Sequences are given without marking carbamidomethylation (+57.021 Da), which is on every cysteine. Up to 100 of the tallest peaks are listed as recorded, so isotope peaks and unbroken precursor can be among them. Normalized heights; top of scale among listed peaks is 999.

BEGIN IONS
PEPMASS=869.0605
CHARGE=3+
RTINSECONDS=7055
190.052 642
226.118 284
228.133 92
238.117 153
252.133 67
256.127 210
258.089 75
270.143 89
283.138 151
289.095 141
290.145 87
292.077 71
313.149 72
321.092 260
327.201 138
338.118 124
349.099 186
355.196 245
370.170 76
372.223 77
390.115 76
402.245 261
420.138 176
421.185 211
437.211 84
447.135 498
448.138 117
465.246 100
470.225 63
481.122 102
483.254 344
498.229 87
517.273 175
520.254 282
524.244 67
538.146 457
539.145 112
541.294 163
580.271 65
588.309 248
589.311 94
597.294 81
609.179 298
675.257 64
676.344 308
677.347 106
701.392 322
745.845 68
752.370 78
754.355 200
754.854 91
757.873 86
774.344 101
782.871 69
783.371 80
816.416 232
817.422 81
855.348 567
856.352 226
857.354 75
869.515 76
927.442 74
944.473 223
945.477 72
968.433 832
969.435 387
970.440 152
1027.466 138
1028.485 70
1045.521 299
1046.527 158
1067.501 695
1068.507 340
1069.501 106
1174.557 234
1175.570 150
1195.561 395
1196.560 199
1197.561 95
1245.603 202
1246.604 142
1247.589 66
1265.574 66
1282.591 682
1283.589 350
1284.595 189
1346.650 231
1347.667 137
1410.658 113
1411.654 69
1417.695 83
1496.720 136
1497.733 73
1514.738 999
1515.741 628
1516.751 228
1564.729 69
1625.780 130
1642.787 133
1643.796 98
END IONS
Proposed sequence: (ac)-M(ox)MCGAPSAVQPATAETQDIADQVR [90%]; (ac)-MM(ox)CGAPSAVQPATAETQDIADQVR [10%]
The fragments leave the site open.
Mods: acetylation on the N-terminus and oxidation on M1 | Precursor error: -0.8 ppm | Explained intensity: 49% | Backbone bonds with an ion: 18 of 23 | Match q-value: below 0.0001 | Measured neutral mass: 2604.160 Da | Order taken from the database: P6-V9, Q22-R24
Explained peaks, taking the likeliest candidate: 1514.74 -> y14, 190.05 -> b1, 1515.74 -> y14 isotope, 538.15 -> b4, 483.25 -> int. PSAVQ, 701.39 -> y6, 1045.52 -> y9, 609.18 -> b5, 226.12 -> int. GAP, 402.25 -> y3, 321.09 -> b2, 588.31 -> y5, 355.20 -> int. PSAV, 1174.56 -> y10, 816.42 -> y7, 1346.65 -> y12, 1516.75 -> y14 2nd isotope, 944.47 -> y8, 256.13 -> int. APS, 1245.60 -> y11, 349.10 -> int. MCG, 420.14 -> int. MCGA, 517.27 -> y4, 1046.53 -> y9 isotope, 238.12 -> int. APS-H2O, 1175.57 -> y10 isotope, 1246.60 -> y11 isotope, 289.10 -> int. CGA, 1496.72 -> y14-H2O, 1642.79 -> y15, 1625.78 -> y15-NH3, 539.15 -> b4 isotope, 481.12 -> b3, 1643.80 -> y15 isotope, 589.31 -> y5 isotope, 270.14 -> int. PAT, 757.87 -> y14++, 1417.70 -> y13, 817.42 -> y7 isotope, 927.44 -> y8-NH3, 1497.73 -> y14-H2O isotope, 313.15 -> int. GAPS, 945.48 -> y8 isotope, 252.13 -> int. PAT-H2O, 470.23 -> int. PATAE

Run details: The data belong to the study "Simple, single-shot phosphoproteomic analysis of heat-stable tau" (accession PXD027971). Species listed for the study: Macaca mulatta and Rattus norvegicus. Recorded for this sample: material: dorsolateral prefrontal cortex; time: 19.5 years of age; age group: aged, low tau phosphorylation; extract: heat-stable fraction, total lysate (unenriched). Enzyme used for proteolysis: trypsin. Spectrometer: Q Exactive.